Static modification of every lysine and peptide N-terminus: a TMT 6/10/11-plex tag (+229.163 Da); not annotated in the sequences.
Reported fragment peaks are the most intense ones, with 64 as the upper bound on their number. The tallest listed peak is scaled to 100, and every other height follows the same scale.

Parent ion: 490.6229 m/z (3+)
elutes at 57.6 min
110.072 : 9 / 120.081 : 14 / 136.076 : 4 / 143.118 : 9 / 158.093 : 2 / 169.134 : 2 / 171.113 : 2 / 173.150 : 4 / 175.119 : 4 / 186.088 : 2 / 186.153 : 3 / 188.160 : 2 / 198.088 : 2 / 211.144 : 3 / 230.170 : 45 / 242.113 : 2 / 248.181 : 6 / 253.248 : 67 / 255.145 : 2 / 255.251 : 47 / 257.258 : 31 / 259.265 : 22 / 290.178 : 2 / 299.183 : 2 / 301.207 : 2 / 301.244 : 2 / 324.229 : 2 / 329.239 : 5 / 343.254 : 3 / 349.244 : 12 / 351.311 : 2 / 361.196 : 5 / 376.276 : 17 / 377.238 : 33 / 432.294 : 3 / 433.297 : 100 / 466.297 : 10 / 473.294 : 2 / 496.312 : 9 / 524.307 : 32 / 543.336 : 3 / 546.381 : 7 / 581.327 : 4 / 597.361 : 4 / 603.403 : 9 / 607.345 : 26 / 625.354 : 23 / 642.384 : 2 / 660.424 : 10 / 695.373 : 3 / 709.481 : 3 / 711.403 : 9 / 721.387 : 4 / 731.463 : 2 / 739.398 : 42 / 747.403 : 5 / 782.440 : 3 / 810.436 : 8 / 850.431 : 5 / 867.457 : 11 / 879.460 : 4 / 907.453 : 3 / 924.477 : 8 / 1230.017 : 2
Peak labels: y1 (376.276), y2 (433.297), y3 (546.381), y4 (603.403), y5 (660.424), y6 (731.463), b1 (377.238), b2 (524.307), b3 (625.354), b4 (739.398), b5 (810.436), b6 (867.457), b7 (924.477), b3-18 (607.345), b4-18 (721.387), b6-17 (850.431), b7-17 (907.453), a1 (349.244), a2 (496.312), a3 (597.361), a4 (711.403), a5 (782.440), int GL-28 (143.118), int NA-28 (158.093), int GL (171.113), int NA (186.088), imm. F (120.081), whole tag (230.170)
Peptide: FFTNAGGLGK
Match confidence: 0.99
Modifications: only the fixed ones
Molecular formula: C63[13C]8H110N14[15N]2O17
Monoisotopic mass: 1468.8444 Da
Error: +1.7 ppm
Matched intensity: 62%
Protein: phosphoglucomutase (alpha-D-glucose-1,6-bisphosphate-dependent) (KIW84_064953, A0A9D5A9R0)
Residues: 221-230
Species: Pisum sativum
Measured neutral mass: 1468.847 Da
Order taken from the database: none

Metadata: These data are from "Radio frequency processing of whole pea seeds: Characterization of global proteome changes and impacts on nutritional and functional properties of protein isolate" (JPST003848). The sample was prepared from Lathyrus oleraceus subsp. oleraceus. The sample: material: seed protein isolate. The peptides result from digestion with trypsin. Instrument = Q Exactive.